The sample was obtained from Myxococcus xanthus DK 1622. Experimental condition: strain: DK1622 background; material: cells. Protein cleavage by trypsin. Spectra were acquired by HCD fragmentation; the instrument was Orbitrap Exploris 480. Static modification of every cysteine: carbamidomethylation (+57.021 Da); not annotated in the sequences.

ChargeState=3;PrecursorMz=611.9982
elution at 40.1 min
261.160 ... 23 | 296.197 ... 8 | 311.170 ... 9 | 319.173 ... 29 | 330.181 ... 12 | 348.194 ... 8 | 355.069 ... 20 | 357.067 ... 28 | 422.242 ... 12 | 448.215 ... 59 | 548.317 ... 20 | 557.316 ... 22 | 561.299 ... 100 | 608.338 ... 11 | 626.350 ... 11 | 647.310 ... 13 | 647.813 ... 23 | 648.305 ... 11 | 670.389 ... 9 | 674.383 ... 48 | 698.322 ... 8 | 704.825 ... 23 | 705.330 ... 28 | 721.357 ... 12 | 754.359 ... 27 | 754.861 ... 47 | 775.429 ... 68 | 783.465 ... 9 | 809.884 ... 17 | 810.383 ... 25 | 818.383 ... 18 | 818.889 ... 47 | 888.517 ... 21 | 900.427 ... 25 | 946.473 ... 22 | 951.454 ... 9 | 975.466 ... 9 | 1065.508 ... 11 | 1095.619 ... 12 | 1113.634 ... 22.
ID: FLSLMEPGALTLIESGR - 0.99
Modifications: none
Formula: C82H136N20O25S
Calculated monoisotopic mass: 1832.9706 Da
Backbone bonds with an ion: 9 of 16
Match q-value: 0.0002
Source protein: ATP synthase epsilon chain (atpC, Q1CX38)
Residues: 41-57
Species: Myxococcus xanthus
Measured neutral mass: 1832.973 Da
Order not fixed by the main ion series: F1-L2, L4-E6, P7-A9, S15-R17
Assignments: y3+ at 319.17 | y4+ at 448.22 | y5+ at 561.30 | y6+ at 674.38 | y7+ at 775.43 | y8+ at 888.52 | y11+ at 1113.63 | y11++ at 557.32 | b2+ at 261.16 | b3+ at 348.19 | b6+ at 721.36 | b9+ at 946.47 | y11-H2O+ at 1095.62 | y11-H2O++ at 548.32 | b3-H2O+ at 330.18